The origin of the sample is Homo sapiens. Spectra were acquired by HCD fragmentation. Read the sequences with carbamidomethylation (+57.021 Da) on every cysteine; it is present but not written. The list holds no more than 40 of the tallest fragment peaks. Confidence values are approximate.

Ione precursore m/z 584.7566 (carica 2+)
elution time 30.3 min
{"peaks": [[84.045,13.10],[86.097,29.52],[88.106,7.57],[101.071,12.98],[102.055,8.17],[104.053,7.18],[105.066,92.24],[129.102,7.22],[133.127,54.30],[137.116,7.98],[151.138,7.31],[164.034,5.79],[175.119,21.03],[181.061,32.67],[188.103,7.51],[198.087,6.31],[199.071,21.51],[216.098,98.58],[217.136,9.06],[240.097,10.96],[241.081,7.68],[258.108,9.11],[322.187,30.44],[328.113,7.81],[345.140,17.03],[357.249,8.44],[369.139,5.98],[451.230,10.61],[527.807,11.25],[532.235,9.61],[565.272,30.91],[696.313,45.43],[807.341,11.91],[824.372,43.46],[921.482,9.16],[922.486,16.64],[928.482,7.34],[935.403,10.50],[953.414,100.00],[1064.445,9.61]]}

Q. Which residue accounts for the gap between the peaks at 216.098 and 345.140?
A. The difference is 129.042, which corresponds to glutamate (E), residue mass 129.043.

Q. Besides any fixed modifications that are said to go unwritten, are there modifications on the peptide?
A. None to report.

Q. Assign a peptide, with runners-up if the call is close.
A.
1. SQEQMNEFR, probability 99%

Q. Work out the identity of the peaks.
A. y1 (175.119), y2 (322.187), y3 (451.230), y4 (565.272), y5 (696.313), y6 (824.372), y7 (953.414), b2 (216.098), b3 (345.140), y6-NH3 (807.341), y7-H2O (935.403), y8-NH3 (1064.445), y8-H2O 2+ (532.235), b2-H2O (198.087), b2-NH3 (199.071), b3-NH3 (328.113), a2 (188.103), QE-H2O internal (240.097), QE internal (258.108), imm. E-H2O (84.045), imm. Q (101.071), imm. E (102.055), imm. M (104.053)

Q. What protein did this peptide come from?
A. Alpha-actinin-1 (ACTN1, P12814), residues 744 to 752.